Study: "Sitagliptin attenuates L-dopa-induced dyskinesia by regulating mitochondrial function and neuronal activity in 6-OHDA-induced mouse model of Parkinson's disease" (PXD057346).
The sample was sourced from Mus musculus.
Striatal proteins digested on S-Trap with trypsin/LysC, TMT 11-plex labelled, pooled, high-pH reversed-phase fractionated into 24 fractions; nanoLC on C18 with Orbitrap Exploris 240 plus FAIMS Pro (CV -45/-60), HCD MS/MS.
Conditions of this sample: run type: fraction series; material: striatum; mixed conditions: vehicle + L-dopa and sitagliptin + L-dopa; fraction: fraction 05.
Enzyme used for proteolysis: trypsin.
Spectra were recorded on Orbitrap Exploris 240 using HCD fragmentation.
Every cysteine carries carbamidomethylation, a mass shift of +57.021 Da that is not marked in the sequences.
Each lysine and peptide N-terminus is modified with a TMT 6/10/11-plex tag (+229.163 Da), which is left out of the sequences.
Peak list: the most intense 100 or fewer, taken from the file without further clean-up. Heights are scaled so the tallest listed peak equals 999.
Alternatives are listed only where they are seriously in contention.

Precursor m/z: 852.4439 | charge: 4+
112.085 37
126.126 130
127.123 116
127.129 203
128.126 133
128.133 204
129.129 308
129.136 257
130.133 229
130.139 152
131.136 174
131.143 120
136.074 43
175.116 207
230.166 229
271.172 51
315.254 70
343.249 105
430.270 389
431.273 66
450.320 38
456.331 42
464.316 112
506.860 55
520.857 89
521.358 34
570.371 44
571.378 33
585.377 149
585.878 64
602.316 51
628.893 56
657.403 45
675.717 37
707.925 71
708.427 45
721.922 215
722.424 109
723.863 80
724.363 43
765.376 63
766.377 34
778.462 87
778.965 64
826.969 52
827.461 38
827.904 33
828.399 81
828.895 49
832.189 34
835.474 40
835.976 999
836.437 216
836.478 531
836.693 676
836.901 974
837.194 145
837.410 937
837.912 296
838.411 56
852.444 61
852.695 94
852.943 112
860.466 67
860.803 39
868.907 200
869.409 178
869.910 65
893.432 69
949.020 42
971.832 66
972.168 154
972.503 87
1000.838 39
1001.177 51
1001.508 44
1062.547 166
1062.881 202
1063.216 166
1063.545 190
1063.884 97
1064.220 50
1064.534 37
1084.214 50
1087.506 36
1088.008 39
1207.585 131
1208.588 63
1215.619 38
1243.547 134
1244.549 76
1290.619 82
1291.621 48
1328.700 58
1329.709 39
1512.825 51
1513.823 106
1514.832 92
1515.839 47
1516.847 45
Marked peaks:
175.116: y1 +R
430.270: y4 +AAL
602.316: y6 +GD
765.376: y7 +Y
893.432: y8 +Q
1207.585: y12
868.907: y16++
343.249: b1 +I
456.331: b2 +L
570.371: b3 +N
464.316: b4++ +K
520.857: b5++ +I
585.377: b6++ +E
628.893: b7++ +S
657.403: b8++ +G
721.922: b9++ +E
778.462: b10++ +L
835.976: b11++ +D
949.020: b13++ +PE
271.172: y2-NH3
1290.619: y13-CH4SO
826.969: b11-H2O++
827.461: b11-NH3++
315.254: a1
836.437: precursor-CH4SO++++
852.444: precursor++++
112.085: imm. R-NH3
136.074: imm. Y
230.166: intact tag
126.126: reporter
127.123: reporter
127.129: reporter
128.126: reporter
128.133: reporter
129.129: reporter
129.136: reporter
130.133: reporter
130.139: reporter
131.136: reporter
131.143: reporter
431.273: y4 isotope
521.358: b5++ isotope
571.378: b3 isotope
585.878: b6++ isotope
722.424: b9++ isotope
766.377: y7 isotope
778.965: b10++ isotope
836.478: b11++ isotope
836.693: precursor-CH4SO++++ isotope
852.695: precursor++++ isotope
852.943: precursor++++ 2nd isotope
869.409: y16++ isotope
869.910: y16++ 2nd isotope
1208.588: y12 isotope
1291.621: y13-CH4SO isotope
What it could be: {"ILNKIESGELDPERM[+15.9949]GSGIQYGDAALR": "99%"}
Modified residues: oxidation on M15 | Share of listed intensity explained: 61% | Cleavages seen: 18 of 26 | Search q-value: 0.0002 | Protein match: Ras-related protein Rab-4A (Rab4a, P56371) | Taxon: Mus musculus | Precursor neutral mass: 3405.746 Da | Residues whose order the peaks leave open: P12-E13, R14-M15, G16-I19, G22-D23, A24-L26